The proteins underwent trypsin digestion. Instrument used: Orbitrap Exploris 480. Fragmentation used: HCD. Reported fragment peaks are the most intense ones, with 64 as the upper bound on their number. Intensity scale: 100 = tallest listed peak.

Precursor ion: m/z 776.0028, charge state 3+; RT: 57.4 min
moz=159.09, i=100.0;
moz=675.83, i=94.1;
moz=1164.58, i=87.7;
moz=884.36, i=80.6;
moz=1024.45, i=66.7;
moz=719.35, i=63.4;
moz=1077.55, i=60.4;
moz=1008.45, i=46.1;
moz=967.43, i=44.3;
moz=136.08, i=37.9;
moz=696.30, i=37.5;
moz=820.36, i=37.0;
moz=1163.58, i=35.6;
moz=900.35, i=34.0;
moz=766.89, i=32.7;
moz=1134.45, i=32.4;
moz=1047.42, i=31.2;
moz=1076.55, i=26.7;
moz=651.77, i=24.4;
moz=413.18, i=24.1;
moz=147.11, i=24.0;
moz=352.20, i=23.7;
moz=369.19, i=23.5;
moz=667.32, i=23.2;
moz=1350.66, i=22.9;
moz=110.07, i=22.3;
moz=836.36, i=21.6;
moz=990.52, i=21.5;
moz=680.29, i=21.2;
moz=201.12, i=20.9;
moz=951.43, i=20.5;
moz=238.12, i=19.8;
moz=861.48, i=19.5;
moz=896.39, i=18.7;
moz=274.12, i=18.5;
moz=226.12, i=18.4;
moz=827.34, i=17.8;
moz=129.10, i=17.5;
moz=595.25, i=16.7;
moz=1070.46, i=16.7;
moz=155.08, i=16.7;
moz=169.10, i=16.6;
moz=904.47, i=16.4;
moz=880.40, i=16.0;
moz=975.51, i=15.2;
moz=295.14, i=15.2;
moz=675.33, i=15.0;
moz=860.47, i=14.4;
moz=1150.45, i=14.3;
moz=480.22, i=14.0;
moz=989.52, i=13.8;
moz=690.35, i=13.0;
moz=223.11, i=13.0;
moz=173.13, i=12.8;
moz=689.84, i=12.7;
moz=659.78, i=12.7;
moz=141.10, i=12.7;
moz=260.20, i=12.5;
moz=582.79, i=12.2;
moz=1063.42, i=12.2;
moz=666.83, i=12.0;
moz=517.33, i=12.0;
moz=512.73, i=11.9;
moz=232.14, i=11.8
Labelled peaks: 110.07: imm H | 136.08: imm Y | 226.12: int. AGP | 232.14: y2 | 352.20: b3 | 413.18: b7 2+ | 480.22: y4 | 512.73: b10 2+ | 595.25: y5 | 651.77: y12 2+ | 696.30: y6 | 820.36: y8-CH4SO | 827.34: y7 | 884.36: y8 | 896.39: b8 | 967.43: b9 | 1024.45: b10 | 1047.42: y9 | 1070.46: y10-CH4SO | 1134.45: y10
Possible peptides: {"TLHPDNM[Oxidation]AAGPASYGMTDTM[Oxidation]GR": "very high"}
Elemental formula: C94H148N28O35S3; Cleavages seen: 13 of 21; Precursor neutral mass: 2324.987 Da
Probable second peptide in the scan: LSWSSEEVDEKLK (2+), giving 147.11: y1 | 201.12: b2 | 260.20: y2 | 517.33: y4 | 860.47: y7 | 989.52: y8 | 1076.55: y9 | 1163.58: y10